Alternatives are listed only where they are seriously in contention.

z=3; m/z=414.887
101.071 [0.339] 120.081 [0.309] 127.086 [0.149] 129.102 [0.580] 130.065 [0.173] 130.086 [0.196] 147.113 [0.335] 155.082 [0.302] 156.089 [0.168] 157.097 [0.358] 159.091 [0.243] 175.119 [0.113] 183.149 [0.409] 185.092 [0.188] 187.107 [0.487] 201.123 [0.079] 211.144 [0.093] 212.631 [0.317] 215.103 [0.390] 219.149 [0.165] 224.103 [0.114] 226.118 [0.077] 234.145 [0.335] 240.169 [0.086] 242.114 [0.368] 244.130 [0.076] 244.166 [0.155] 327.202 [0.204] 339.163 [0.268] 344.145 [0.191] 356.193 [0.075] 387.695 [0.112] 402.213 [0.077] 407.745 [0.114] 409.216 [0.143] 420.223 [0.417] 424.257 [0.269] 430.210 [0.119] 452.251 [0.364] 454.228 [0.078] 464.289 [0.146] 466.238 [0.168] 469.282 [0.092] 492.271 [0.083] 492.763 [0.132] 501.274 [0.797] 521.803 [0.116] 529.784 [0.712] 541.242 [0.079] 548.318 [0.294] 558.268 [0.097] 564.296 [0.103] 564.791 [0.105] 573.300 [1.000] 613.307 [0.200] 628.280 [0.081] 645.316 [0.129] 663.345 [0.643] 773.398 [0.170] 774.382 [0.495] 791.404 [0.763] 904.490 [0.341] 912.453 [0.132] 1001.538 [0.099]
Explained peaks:
* 147.113 = y1 +K
* 234.145 = y2 +S
* 420.223 = y3 +W
* 548.318 = y4 +K
* 663.345 = y5 +D
* 791.404 = y6 +Q
* 904.490 = y7 +I
* 1001.538 = y8 +P
* 501.274 = y8²⁺
* 529.784 = y9²⁺ +G
* 573.300 = y10²⁺ +S
* 185.092 = b2 +PS
* 242.114 = b3 +G
* 339.163 = b4 +P
* 452.251 = b5 +I
* 129.102 = y1-H2O
* 130.086 = y1-NH3
* 402.213 = y3-H2O
* 773.398 = y6-H2O
* 774.382 = y6-NH3
* 387.695 = y6-NH3²⁺
* 492.271 = y8-H2O²⁺
* 492.763 = y8-NH3²⁺
* 564.296 = y10-H2O²⁺
* 564.791 = y10-NH3²⁺
* 224.103 = b3-H2O
* 157.097 = a2
* 424.257 = a5
* 409.216 = prec-NH3³⁺
* 127.086 = int GP-CO
* 155.082 = int GP
* 183.149 = int PI-CO
* 211.144 = int PI
* 244.130 = int DK
* 430.210 = int DKW
* 454.228 = int PIQD
* 558.268 = int QDKW
* 101.071 = Q immonium
* 159.091 = W immonium
Interpretation: PSGPIQDKWSK (0.99)
Formula: C56H87N15O17; Theoretical neutral mass: 1241.6404 Da; Matched intensity: 73%; Backbone bonds with an ion: 10 of 10; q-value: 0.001; Species: Akkermansia muciniphila; Measured neutral mass: 1241.639 Da; Specificity: one end was not made by the enzyme; Order not fixed by the main ion series: none

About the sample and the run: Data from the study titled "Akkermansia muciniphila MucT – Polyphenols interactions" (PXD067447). This one is from Akkermansia muciniphila ATCC BAA-835. Sample details: strain: MucT (ATCC BAA-835); material: cells; medium: basal medium; treatment: vehicle control; time: 21 h. Enzyme: trypsin. Note that the data were acquired on Orbitrap Exploris 480 with HCD fragmentation.